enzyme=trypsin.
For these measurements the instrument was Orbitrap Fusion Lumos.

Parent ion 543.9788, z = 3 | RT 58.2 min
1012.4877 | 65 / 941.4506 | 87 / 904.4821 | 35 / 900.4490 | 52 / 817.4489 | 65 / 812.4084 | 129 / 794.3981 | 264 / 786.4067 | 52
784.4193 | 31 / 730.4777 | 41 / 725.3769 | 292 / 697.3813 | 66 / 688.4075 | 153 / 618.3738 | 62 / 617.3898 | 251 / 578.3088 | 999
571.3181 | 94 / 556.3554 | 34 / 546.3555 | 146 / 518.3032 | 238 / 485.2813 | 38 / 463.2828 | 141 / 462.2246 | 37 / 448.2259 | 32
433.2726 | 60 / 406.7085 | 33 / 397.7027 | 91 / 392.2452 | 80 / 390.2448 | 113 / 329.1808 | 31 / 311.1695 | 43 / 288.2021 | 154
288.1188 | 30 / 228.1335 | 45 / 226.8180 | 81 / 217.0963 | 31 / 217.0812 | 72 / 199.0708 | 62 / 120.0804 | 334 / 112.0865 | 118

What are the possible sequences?
[+304.2071]-AGIAINGSAPADIR
Reliability: near certain
Competing matches: nothing close

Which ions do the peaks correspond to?
| m/z | ion |
|---|---|
| 288.2021 | y2 |
| 571.3181 | y5 |
| 786.4067 | y8 |
| 900.4490 | y9 |
| 433.2726 | b2 |
| 546.3555 | b3 |
| 617.3898 | b4 |
| 730.4777 | b5 |
| 112.0865 | immonium R-NH3 |

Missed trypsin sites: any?
Zero.

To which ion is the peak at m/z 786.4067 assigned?
The signal at m/z 786.4067 corresponds to y8, namely the last 8 residues (GSAPADIR), charge 1+.